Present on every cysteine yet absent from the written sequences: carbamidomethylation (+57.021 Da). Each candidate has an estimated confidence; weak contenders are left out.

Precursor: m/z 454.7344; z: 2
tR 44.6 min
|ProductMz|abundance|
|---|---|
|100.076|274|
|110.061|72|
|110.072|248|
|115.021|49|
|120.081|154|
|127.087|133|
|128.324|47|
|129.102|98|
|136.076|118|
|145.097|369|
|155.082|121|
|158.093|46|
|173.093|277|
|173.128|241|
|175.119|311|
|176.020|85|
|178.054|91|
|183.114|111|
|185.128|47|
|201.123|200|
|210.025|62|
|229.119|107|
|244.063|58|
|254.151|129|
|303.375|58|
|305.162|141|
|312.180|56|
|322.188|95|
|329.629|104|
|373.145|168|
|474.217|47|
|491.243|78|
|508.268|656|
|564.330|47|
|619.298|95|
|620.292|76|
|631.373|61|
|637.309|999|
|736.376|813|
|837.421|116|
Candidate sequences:
- ATVEWFR - 99%
Modified residues: none; Formula: C43H61N11O11; Calculated monoisotopic mass: 907.4552 Da; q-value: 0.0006; Stretches of unproven order: none
Peak identities: 175.119 (y1), 322.188 (y2), 508.268 (y3), 637.309 (y4), 736.376 (y5), 837.421 (y6), 173.093 (b2), 158.093 (y1-NH3), 305.162 (y2-NH3), 491.243 (y3-NH3), 619.298 (y4-H2O), 155.082 (b2-H2O), 254.151 (b3-H2O), 145.097 (a2), 173.128 (internal TV-CO), 183.114 (internal TV-H2O), 201.123 (internal TV), 229.119 (internal VE), 120.081 (imm(F))

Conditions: Protein cleavage by trypsin. These are HCD spectra acquired on Q Exactive.